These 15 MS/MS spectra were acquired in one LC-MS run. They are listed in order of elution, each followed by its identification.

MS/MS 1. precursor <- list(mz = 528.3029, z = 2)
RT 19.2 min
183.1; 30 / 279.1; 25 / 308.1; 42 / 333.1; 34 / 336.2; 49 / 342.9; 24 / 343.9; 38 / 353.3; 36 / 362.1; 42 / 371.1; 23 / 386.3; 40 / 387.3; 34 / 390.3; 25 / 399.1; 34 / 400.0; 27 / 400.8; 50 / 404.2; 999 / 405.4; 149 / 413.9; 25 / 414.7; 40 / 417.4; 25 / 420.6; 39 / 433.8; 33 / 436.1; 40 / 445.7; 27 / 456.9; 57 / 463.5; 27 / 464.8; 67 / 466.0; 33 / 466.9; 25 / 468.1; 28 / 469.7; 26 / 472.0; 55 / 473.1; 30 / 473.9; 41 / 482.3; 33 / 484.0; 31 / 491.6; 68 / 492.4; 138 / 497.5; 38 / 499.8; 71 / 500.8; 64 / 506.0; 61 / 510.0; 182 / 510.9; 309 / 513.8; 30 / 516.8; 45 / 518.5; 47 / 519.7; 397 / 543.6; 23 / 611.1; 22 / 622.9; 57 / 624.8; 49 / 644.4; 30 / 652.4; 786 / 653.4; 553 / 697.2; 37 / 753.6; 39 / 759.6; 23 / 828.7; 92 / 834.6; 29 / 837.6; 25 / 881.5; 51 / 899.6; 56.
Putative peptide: RAPVLDTGAR (secure, 99%)
Theoretical neutral mass: 1054.5883 Da
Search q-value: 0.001
Assigned peaks:
y4	404.2
b6	652.4
precursor-H2O++	519.7
y4 13C	405.4
y8	828.7
y9	899.6
y4-H2O	386.3
b7	753.6

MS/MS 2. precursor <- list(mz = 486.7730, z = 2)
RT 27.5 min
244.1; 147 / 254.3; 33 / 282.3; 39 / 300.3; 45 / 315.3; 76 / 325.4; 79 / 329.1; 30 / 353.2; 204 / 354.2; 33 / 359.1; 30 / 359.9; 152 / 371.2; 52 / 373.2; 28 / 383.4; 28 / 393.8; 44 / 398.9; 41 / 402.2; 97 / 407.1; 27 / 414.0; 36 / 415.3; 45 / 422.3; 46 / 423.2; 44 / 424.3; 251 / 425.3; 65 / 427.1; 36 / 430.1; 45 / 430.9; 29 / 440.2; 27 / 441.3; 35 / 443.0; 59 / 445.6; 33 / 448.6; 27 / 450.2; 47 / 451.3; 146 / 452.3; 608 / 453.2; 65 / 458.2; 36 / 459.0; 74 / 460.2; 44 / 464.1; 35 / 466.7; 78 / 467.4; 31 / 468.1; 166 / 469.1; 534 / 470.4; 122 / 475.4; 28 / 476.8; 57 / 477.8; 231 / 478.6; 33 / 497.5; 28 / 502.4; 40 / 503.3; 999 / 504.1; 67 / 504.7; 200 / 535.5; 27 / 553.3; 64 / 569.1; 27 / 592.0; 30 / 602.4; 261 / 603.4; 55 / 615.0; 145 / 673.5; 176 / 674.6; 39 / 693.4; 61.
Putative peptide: EGLAVTSAPK (secure, 99%)
Theoretical neutral mass: 971.5288 Da
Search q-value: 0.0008
Assigned peaks:
y5	503.3
b5-H2O	452.3
y6	602.4
precursor-H2O++	477.8
b4-H2O	353.2
y7	673.5
y2	244.1
b5	470.4
y4	402.2
y3	315.3
b5-H2O 13C	453.2
y6 13C	603.4
b4	371.2
b3	300.3
b3-H2O	282.3
y7 13C	674.6
b4-H2O 13C	354.2

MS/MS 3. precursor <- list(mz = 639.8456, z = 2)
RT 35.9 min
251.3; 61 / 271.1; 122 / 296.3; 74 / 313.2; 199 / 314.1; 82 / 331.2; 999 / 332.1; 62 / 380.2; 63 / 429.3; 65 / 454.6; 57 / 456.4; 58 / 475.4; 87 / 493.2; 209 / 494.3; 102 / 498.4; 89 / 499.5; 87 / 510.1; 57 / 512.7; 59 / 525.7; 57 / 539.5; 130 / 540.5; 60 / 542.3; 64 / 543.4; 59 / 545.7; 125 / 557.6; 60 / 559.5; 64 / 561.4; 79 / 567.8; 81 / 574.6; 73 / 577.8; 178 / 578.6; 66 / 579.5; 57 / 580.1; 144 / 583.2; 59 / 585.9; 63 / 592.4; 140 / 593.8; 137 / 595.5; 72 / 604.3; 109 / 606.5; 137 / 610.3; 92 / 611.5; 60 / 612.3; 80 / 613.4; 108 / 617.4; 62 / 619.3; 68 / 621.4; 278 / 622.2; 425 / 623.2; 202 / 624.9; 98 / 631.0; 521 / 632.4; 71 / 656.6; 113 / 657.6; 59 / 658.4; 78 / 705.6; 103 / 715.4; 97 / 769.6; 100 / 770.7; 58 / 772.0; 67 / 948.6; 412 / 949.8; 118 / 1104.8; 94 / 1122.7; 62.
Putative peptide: ISYEIVQDRR (secure, 99%)
Theoretical neutral mass: 1277.6728 Da
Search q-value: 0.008
Assigned peaks:
y2	331.2
precursor-H2O++	631.0
b8	948.6
b4	493.2
y2-H2O	313.2
b5	606.5
b8 13C	949.8
b6	705.6
y6-NH3	769.6
b9	1104.8
b4-H2O	475.4
y3-NH3	429.3
y6-NH3 13C	770.7

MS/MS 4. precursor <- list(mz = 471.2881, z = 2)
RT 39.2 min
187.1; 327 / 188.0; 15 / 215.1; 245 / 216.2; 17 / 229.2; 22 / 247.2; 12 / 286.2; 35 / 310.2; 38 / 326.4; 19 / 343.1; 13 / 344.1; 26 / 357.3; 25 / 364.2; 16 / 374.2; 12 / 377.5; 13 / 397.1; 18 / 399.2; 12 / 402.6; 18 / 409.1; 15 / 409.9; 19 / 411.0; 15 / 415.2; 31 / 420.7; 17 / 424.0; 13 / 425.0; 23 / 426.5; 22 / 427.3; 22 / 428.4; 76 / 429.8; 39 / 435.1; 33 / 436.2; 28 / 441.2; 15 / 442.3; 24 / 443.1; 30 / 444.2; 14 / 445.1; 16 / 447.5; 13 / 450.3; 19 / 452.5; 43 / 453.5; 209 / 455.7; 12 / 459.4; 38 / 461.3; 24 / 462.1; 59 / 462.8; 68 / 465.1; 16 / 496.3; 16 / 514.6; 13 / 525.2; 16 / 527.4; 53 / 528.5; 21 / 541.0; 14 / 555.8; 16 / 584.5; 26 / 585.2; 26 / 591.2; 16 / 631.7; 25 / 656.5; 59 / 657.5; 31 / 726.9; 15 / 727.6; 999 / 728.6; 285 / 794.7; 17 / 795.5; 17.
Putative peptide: TIAEVPLAK (secure, 99%)
Theoretical neutral mass: 940.5593 Da
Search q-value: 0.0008
Assigned peaks:
y7	727.6
a2	187.1
y7 13C	728.6
b2	215.1
y4	428.4
y6	656.5
y5	527.4
b3	286.2
b4	415.2
y6 13C	657.5
y5 13C	528.5

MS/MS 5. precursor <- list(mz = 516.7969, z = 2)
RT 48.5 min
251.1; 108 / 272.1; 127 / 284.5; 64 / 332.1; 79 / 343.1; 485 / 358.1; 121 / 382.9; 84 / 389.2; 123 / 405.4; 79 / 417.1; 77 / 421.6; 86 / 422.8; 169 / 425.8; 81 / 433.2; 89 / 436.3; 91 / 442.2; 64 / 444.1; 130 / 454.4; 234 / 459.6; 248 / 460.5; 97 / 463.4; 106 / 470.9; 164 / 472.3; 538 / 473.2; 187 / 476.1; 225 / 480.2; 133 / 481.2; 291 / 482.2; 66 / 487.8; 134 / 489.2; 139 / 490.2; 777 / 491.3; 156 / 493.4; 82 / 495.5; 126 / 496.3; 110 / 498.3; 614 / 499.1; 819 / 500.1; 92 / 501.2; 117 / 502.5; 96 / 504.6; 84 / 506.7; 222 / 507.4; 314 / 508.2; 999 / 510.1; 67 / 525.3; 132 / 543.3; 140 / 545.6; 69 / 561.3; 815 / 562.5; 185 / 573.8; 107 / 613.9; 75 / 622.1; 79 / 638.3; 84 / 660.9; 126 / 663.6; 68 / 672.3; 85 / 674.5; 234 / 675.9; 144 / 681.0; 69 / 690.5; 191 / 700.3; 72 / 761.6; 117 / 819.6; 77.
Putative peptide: LGSTLAFAPR (secure, 99%)
Theoretical neutral mass: 1031.5764 Da
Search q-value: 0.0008
Assigned peaks:
precursor-H2O++	508.2
y5	561.3
y4	490.2
b5 or y4-H2O	472.3
y3	343.1
y6	674.5
b7	690.5
y5 13C	562.5
y4 13C	491.3
b6	543.3
b6-H2O	525.3
y2	272.1
b8	761.6
b7-H2O	672.3

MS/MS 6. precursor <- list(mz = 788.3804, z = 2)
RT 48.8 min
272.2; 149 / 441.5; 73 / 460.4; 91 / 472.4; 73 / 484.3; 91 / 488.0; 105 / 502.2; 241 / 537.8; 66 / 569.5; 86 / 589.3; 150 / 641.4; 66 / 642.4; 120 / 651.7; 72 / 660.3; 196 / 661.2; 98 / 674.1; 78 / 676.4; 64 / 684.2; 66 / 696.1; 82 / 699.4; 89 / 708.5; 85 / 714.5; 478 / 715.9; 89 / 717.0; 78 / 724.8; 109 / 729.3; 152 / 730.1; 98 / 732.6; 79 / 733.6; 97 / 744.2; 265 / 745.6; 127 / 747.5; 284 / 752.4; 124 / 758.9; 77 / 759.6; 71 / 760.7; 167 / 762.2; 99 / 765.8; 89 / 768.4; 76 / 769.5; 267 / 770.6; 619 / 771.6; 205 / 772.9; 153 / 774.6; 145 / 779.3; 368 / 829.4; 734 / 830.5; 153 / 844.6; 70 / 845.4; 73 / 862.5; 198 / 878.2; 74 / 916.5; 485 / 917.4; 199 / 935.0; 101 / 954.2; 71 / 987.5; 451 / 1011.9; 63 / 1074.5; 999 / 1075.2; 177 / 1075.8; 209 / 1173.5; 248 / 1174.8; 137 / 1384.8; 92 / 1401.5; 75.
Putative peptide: DSSLVSASDPEELAR (secure, 99%)
Theoretical neutral mass: 1574.7424 Da
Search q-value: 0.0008
Assigned peaks:
y10	1074.5
y7	829.4
y8	916.5
y6	714.5
y9	987.5
precursor-H2O++	779.3
b8	747.5
y11	1173.5
b5	502.2
y8 13C	917.4
b9	862.5
b7	660.3
y7 13C	830.5
b8-H2O	729.3
b6	589.3
b3-H2O	272.2
b7-H2O	642.4
b7 13C	661.2
b5-H2O	484.3
b14	1401.5
b9-NH3	845.4
b9-H2O	844.6
y10++	537.8

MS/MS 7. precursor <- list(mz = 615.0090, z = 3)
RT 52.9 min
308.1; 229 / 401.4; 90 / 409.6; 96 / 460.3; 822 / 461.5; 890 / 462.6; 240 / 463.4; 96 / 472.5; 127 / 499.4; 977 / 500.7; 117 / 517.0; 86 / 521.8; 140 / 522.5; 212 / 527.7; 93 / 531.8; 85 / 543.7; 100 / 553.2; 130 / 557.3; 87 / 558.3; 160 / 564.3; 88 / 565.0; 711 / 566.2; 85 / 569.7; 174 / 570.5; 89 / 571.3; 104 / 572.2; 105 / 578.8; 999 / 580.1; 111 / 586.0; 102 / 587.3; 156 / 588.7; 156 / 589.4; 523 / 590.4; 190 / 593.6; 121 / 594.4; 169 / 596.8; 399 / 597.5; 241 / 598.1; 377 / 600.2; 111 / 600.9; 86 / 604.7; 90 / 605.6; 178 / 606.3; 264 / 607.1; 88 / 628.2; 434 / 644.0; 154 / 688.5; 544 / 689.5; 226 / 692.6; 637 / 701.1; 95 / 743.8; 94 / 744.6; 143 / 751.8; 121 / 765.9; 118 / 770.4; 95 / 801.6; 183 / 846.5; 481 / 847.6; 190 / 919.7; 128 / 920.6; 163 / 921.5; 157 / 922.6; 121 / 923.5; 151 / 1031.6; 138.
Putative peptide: YVRVNDVPVLVEPSTR (probable, 90%)
Theoretical neutral mass: 1841.9999 Da
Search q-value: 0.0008
Assigned peaks:
b10++	578.8
y9++	499.4
y4	460.3
b12++	692.6
y6	688.5
y5	589.4
b7	846.5
b11++	628.2
y11++	606.3
y6 13C	689.5
b7 13C	847.6
y5 13C	590.4
y7	801.6
b9++	521.8
b8++	472.5
y7++ or b3-H2O	401.4

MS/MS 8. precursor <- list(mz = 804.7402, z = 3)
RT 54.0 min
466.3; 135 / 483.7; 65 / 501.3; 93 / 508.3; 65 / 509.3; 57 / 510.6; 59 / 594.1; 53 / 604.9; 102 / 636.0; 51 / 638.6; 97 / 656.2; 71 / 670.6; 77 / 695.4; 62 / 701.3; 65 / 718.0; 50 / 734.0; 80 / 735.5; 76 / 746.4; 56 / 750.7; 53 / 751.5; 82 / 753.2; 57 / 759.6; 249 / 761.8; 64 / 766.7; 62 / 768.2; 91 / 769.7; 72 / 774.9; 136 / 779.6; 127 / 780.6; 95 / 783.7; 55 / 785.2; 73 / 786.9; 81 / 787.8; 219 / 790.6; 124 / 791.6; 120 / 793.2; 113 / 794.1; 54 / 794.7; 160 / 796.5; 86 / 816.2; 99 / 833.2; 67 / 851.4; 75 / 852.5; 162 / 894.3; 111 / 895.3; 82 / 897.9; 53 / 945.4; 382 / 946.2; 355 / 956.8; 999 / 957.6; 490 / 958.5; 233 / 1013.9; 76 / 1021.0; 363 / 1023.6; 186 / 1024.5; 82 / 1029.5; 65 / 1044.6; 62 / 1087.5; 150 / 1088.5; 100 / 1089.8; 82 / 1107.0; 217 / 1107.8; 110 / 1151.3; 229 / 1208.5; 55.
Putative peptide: LSGDQPIAIESDQLEIRDQER (probable, 90%)
Theoretical neutral mass: 2411.1928 Da
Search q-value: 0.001
Assigned peaks:
y16++	956.8
y7	945.4
y12++	759.6
y19++	1107.0
b12-H2O++	604.9
y13++	816.2
b5	501.3
y14++	851.4
b12-H2O	1208.5
y9++	594.1

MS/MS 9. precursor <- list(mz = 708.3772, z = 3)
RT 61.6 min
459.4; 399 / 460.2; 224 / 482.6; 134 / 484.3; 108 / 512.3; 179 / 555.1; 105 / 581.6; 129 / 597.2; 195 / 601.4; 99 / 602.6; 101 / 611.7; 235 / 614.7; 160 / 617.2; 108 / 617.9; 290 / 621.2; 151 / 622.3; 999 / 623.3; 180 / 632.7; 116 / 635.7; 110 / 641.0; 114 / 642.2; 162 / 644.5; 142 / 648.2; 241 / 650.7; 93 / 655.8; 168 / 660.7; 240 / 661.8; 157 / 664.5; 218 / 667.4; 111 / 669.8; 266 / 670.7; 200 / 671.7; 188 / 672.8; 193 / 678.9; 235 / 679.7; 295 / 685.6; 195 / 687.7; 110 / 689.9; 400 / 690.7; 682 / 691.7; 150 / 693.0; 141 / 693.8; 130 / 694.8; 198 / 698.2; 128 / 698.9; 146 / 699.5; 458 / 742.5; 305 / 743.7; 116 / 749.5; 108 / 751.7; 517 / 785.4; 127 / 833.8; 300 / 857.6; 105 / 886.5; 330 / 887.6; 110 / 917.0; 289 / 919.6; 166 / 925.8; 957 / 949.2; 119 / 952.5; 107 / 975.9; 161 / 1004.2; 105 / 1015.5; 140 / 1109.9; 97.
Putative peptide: SGEPLLKVQGVETYYGNIR (secure, 99%)
Theoretical neutral mass: 2122.1059 Da
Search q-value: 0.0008
Assigned peaks:
y5	622.3
y16++	925.8
b14++	751.7
y4	459.4
y7	886.5
b14-H2O++	742.5
y5 13C	623.3
y8	1015.5
y6	785.4
y7 13C	887.6
b5	484.3
b9	952.5
b11++	555.1

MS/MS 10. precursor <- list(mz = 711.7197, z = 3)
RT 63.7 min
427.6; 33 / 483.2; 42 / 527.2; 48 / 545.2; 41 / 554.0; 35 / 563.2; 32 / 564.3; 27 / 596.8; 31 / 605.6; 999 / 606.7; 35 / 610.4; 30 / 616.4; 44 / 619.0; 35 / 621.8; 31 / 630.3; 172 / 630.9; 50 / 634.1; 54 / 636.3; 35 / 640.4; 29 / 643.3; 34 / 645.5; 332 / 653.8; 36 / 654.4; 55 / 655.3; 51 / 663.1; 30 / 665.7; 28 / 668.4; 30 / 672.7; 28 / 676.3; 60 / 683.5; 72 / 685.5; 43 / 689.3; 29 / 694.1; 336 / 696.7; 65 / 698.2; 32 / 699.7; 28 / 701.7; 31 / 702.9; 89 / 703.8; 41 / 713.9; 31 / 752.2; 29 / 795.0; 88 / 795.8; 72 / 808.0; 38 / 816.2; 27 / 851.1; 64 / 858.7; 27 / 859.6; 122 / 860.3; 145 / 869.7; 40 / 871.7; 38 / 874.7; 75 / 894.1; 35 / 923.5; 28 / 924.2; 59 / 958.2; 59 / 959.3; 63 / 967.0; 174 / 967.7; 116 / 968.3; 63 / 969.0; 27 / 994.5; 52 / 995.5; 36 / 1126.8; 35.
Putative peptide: SLSKETLDELERQTTALAK (secure, 99%)
Theoretical neutral mass: 2132.1325 Da
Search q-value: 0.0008
Assigned peaks:
y17+++	645.5
y17++	967.0
y11++	630.3
y15++	859.6
y14++	795.0
b5	545.2

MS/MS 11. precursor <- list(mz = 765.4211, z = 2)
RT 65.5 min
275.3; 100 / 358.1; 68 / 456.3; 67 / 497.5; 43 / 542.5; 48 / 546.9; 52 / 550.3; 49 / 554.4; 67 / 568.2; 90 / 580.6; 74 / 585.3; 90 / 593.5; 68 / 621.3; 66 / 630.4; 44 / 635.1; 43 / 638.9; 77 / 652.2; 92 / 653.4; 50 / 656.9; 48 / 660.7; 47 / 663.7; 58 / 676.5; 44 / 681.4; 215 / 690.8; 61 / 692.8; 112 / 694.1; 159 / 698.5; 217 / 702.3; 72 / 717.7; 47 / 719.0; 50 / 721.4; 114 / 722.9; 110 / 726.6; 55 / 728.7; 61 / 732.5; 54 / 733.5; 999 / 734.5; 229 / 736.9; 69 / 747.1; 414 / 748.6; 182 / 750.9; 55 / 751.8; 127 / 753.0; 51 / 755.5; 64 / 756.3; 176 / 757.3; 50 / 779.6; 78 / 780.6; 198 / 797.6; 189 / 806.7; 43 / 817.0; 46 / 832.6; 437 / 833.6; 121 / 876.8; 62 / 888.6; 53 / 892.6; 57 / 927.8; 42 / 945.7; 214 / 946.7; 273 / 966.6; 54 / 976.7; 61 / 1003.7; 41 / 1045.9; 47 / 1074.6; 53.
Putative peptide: AGVNNEIVPFTLGAK (probable, 90%)
Theoretical neutral mass: 1528.8249 Da
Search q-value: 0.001
Assigned peaks:
y7	733.5
y8	832.6
y7 13C	734.5
b7	698.5
b7-NH3	681.4
y9	945.7
b8	797.6
precursor-H2O++	756.3
y8 13C	833.6
y3	275.3
y12++	652.2
b6	585.3
b6-NH3	568.2
b8-H2O	779.6
b5	456.3
y10	1074.6

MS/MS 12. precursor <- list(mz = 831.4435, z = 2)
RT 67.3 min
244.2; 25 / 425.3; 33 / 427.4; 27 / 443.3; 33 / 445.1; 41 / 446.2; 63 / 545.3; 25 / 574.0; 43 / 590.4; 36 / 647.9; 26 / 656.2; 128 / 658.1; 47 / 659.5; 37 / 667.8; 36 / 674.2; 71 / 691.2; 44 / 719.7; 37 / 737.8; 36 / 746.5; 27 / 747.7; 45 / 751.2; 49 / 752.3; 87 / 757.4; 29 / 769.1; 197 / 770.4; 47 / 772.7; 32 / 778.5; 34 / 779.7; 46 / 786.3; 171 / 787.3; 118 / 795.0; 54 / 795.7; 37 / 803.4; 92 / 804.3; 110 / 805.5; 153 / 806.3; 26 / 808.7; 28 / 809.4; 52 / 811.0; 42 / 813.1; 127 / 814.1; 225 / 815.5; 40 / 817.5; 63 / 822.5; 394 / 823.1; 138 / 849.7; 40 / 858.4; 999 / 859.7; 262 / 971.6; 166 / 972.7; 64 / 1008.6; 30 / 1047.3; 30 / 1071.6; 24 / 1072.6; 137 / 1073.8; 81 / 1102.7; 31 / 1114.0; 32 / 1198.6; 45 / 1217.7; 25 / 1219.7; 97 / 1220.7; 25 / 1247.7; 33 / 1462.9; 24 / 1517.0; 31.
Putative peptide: QANEFTIPTTIGLEK (probable, 90%)
Theoretical neutral mass: 1660.8672 Da
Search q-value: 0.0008
Assigned peaks:
y8	858.4
precursor-H2O++	822.5
b7-H2O	786.3
y9	971.6
y10	1072.6
b7	804.3
y11	1219.7
y10 13C	1073.8
b6-NH3	674.2
y9 13C	972.7
y4	446.2
b11-H2O	1198.6
b6	691.2
b4	443.3
y11 13C	1220.7
y13	1462.9

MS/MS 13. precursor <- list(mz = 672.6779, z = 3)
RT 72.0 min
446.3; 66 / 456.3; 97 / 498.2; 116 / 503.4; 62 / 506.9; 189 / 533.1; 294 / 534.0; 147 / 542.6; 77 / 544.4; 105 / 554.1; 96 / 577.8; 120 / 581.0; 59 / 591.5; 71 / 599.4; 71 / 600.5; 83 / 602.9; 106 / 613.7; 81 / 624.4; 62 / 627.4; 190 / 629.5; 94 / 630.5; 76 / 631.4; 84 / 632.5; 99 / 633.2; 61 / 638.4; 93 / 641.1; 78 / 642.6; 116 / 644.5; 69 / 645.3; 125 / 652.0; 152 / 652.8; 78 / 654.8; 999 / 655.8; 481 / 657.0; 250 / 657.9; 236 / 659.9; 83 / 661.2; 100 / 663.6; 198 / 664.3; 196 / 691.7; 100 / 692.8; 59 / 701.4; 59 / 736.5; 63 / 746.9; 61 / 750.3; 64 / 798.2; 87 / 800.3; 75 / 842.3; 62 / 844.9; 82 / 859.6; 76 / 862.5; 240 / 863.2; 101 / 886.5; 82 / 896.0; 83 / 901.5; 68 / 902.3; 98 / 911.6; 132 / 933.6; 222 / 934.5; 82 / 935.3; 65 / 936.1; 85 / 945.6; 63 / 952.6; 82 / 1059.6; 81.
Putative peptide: LLNESGLAITAADDLDDAAK (probable, 90%)
Theoretical neutral mass: 2015.0059 Da
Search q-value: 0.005
Assigned peaks:
y8	862.5
y9	933.6
b10++	506.9
b9	911.6
y13++	645.3
y6	632.5
y9 13C	934.5
b11++	542.6

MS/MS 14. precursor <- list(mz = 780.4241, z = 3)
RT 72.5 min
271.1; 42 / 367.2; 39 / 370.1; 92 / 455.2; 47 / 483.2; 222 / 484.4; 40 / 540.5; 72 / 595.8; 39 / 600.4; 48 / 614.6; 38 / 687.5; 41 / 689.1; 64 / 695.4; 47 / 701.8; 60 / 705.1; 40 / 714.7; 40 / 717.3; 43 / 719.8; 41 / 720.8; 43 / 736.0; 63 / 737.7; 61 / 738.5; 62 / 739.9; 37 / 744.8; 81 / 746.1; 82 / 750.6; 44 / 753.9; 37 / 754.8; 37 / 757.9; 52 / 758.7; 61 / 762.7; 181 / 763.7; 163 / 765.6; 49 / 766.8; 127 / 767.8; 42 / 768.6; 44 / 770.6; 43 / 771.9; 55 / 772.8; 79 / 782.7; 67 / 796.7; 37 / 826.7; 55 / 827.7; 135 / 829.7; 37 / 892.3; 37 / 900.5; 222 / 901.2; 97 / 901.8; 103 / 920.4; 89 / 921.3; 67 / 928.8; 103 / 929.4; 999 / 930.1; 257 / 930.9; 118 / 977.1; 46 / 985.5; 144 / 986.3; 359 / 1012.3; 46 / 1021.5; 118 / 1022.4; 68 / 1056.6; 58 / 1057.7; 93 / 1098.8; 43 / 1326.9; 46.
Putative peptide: GAVAALGFNYFDVGKQTGAVVVR (probable, 90%)
Theoretical neutral mass: 2338.2434 Da
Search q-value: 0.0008
Assigned peaks:
y17++	929.4
b6	483.2
y16++	900.5
y18++	985.5
y19++	1021.5
b5	370.1
y17-NH3++ or y17-H2O++	920.4
y20++	1056.6
y6	600.4
b8	687.5
b6 13C	484.4

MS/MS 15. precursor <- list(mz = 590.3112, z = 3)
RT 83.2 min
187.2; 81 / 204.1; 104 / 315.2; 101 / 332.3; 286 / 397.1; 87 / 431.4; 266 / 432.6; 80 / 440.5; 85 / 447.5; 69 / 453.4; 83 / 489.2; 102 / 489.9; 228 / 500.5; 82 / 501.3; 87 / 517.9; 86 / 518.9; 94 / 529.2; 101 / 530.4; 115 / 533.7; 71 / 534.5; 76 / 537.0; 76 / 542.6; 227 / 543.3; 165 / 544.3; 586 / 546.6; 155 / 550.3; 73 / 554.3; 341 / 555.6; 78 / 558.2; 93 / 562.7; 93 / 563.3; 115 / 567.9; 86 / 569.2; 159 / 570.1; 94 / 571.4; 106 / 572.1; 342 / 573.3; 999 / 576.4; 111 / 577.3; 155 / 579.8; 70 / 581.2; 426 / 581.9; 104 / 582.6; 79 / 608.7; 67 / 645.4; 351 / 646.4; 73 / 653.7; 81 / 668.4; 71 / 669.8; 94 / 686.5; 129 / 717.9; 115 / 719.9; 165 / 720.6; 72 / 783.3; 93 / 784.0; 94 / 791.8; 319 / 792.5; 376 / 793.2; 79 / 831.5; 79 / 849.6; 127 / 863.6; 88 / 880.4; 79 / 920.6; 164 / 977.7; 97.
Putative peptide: SVAESIVYGAFDVVQGK (secure, 99%)
Theoretical neutral mass: 1767.9043 Da
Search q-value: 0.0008
Assigned peaks:
y7	792.5
y6	645.4
b11-H2O++	554.3
y15++	791.8
y3	332.3
y4	431.4
y10++	542.6
y9	920.6
b7	686.5
b8	849.6
y5	530.4
y2	204.1
b10++	489.2
y3-NH3	315.2
b10	977.7
b13++	669.8
y8	863.6
y7++	397.1
b2	187.2
b8-H2O	831.5
y6 13C	646.4
b7-H2O	668.4

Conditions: The sample was digested using trypsin. Mass spectrometer: LTQ Orbitrap Elite. MS2 resolution: low (0.5 m/z tolerance).